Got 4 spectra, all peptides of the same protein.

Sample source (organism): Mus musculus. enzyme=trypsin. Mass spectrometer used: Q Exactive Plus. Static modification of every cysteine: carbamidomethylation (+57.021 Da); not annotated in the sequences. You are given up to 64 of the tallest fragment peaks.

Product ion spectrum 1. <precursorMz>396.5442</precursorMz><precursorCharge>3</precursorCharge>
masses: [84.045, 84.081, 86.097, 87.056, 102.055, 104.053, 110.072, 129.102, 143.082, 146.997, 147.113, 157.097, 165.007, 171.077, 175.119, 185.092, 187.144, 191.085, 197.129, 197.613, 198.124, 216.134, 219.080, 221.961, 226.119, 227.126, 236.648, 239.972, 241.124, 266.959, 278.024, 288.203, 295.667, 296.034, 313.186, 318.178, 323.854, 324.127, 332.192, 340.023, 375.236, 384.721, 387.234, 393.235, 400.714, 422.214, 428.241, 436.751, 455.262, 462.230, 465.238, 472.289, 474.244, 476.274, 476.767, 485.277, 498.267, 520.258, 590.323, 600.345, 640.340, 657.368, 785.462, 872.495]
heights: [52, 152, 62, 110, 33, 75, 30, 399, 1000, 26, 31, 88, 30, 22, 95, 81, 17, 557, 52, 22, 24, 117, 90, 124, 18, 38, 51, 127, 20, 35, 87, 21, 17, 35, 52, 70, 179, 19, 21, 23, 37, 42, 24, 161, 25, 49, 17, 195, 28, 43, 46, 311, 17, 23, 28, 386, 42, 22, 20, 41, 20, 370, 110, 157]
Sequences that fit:
  SMPSKGQPSLR	99%
Assigned peaks: {"imm(Q-17)": 84.045, "imm(K-17)": 84.081, "imm(L/I)": 86.097, "imm(M)": 104.053, "internal-PS-28": 157.097, "y1": 175.119, "internal-PS": 185.092, "a2": 191.085, "internal-QP-28": 198.124, "internal-SK": 216.134, "b2": 219.080, "internal-QP": 226.119, "y4^2+": 236.648, "y2": 288.203, "internal-PSK": 313.186, "y9^3+": 323.854, "y3": 375.236, "y7-17^2+": 384.721, "y7^2+": 393.235, "y8-17^2+": 428.241, "y8^2+": 436.751, "y4-17": 455.262, "y4": 472.289, "y9-18^2+": 476.274, "y9-17^2+": 476.767, "y9^2+": 485.277, "internal-PSKGQ": 498.267, "y5": 600.345, "y6-17": 640.340, "y6": 657.368, "y7": 785.462, "y8": 872.495}

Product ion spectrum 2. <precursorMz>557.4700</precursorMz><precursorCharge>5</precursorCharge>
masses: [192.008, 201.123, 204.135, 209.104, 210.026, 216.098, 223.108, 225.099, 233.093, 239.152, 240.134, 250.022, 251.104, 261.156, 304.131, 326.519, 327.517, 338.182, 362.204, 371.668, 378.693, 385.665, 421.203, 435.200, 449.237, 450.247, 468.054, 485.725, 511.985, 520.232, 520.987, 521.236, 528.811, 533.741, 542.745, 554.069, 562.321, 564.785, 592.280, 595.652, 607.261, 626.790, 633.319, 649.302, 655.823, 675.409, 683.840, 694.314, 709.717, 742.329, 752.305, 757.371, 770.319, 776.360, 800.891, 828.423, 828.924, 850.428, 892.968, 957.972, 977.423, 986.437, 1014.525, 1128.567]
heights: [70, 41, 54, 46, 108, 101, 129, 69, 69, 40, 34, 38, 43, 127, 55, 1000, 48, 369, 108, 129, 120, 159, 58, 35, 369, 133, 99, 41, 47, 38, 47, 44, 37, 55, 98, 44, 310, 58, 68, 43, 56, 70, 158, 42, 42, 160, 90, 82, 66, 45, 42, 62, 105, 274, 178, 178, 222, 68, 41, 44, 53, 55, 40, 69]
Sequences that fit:
  YSAHSSHVTNVSFTHNDSHLISTGGK	99%
Assigned peaks: {"internal-VT": 201.123, "y2": 204.135, "internal-AH": 209.104, "internal-TN": 216.098, "a2": 223.108, "internal-HS": 225.099, "b2-18": 233.093, "b2": 251.104, "y3": 261.156, "b3-18": 304.131, "internal-HVT": 338.182, "y4": 362.204, "b7^2+": 385.665, "b8^2+": 435.200, "y5": 449.237, "y9^2+": 450.247, "b9^2+": 485.725, "b10-18^2+": 533.741, "b10^2+": 542.745, "parent-17^5+": 554.069, "y6": 562.321, "y11^2+": 564.785, "b11^2+": 592.280, "b12-18^2+": 626.790, "y12^2+": 633.319, "y7": 675.409, "y13^2+": 683.840, "a7": 742.329, "y14^2+": 757.371, "b7": 770.319, "y15^2+": 800.891, "y16^2+": 850.428, "y18^2+": 957.972, "b18-18^2+": 977.423, "b18^2+": 986.437, "y10": 1014.525, "y11": 1128.567}

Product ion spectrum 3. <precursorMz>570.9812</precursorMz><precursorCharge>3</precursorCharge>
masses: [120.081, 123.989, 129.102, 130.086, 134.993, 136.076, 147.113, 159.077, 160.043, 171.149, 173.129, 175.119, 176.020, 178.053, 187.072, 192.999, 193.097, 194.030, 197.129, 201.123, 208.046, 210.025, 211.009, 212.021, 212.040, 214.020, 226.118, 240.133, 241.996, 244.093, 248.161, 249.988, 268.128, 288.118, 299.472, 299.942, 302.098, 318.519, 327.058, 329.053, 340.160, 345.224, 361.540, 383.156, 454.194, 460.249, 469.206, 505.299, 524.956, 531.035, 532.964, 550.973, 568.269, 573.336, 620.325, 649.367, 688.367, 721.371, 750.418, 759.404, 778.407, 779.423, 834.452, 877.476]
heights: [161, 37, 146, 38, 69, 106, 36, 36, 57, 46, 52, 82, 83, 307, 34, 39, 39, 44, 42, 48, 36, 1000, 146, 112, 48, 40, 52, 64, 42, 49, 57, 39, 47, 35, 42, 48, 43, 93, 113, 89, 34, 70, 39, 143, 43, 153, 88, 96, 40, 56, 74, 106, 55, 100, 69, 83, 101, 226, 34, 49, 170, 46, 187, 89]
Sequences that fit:
  LPVPQNEVITDASVTK	99%
Assigned peaks: {"y1-18": 129.102, "y1-17": 130.086, "y1": 147.113, "y2": 248.161, "y5": 505.299, "y6": 620.325, "b6": 649.367, "y7": 721.371, "a7": 750.418, "b7": 778.407, "y8": 834.452, "b8": 877.476}

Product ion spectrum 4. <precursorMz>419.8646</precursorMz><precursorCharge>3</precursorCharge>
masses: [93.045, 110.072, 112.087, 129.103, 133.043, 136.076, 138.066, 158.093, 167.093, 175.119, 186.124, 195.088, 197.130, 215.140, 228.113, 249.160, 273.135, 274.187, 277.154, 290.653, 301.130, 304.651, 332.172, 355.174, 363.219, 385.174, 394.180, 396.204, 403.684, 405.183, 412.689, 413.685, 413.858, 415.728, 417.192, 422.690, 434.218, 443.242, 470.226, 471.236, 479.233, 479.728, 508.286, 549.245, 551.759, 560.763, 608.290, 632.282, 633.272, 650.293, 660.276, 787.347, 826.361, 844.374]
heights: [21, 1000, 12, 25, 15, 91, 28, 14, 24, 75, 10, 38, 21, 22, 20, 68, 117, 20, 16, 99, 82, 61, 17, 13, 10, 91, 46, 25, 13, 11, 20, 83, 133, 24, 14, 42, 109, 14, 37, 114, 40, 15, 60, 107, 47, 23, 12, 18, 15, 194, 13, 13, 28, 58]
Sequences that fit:
  HYLGHTDCVR	99%
Assigned peaks: {"imm(H)": 110.072, "imm(R-17)": 112.087, "imm(C(cam))": 133.043, "imm(Y)": 136.076, "y1-17": 158.093, "internal-GH-28": 167.093, "y1": 175.119, "internal-GH": 195.088, "internal-YL-28": 249.160, "a2": 273.135, "y2": 274.187, "internal-YL": 277.154, "b2": 301.130, "b5^2+": 304.651, "b6^2+": 355.174, "y6-18^2+": 385.174, "y6^2+": 394.180, "b3-18": 396.204, "b7-18^2+": 403.684, "b7^2+": 412.689, "y7-18^2+": 413.685, "parent-18^3+": 413.858, "y3-17": 417.192, "y7^2+": 422.690, "y3": 434.218, "a4": 443.242, "y8-18^2+": 470.226, "b4": 471.236, "y8^2+": 479.233, "y4": 549.245, "y9-18^2+": 551.759, "y9^2+": 560.763, "b5": 608.290, "y5-18": 632.282, "y5-17": 633.272, "y5": 650.293, "y6": 787.347, "y7-18": 826.361, "y7": 844.374}

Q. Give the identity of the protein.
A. Echinoderm microtubule-associated protein-like 4 (Eml4, Q3UMY5).

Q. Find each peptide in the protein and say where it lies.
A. SMPSKGQPSLR (65-75), HYLGHTDCVR (315-324), YSAHSSHVTNVSFTHNDSHLISTGGK (841-866), LPVPQNEVITDASVTK (879-894).

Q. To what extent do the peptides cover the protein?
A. They cover 6% of the protein, 63 of its 988 residues.